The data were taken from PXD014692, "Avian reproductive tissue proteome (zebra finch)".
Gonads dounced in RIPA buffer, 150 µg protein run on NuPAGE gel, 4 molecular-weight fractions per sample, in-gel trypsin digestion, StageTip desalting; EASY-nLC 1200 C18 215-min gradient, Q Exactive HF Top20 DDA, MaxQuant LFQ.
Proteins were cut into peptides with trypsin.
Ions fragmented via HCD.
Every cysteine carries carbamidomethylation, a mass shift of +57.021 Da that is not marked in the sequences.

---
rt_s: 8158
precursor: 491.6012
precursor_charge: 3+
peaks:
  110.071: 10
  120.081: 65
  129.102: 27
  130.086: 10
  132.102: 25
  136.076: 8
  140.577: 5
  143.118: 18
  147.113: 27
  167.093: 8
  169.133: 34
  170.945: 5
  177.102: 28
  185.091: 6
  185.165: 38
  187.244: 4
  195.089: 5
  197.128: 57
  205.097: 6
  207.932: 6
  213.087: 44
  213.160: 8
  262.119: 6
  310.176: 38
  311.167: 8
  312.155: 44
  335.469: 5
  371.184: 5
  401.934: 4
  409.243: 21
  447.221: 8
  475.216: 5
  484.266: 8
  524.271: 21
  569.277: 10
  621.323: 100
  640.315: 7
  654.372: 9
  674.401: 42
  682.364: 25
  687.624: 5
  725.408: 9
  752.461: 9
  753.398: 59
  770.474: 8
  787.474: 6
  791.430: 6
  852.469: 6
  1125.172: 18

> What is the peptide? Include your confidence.
GFGHIGIAVPDVYK
Est. probability: 99%

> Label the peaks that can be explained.
147.113  y1
310.176  y2
409.243  y3
524.271  y4
621.323  y5
311.167  y5^2
791.430  y7
205.097  b2
262.119  b3
569.277  b6
682.364  b7
753.398  b8
852.469  b9
129.102  y1-H2O
130.086  y1-NH3
177.102  a2
654.372  a7
725.408  a8
167.093  internal GH-CO
169.133  internal VP-CO
185.091  internal PD-CO
195.089  internal GH
197.128  internal VP
213.087  internal PD
312.155  internal VPD
475.216  internal PDVY
110.071  immonium H
120.081  immonium F
136.076  immonium Y

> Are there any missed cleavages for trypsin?
Missed cleavages: none.

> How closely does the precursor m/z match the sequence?
Theoretical m/z = 491.6014, thus error = -0.4 ppm.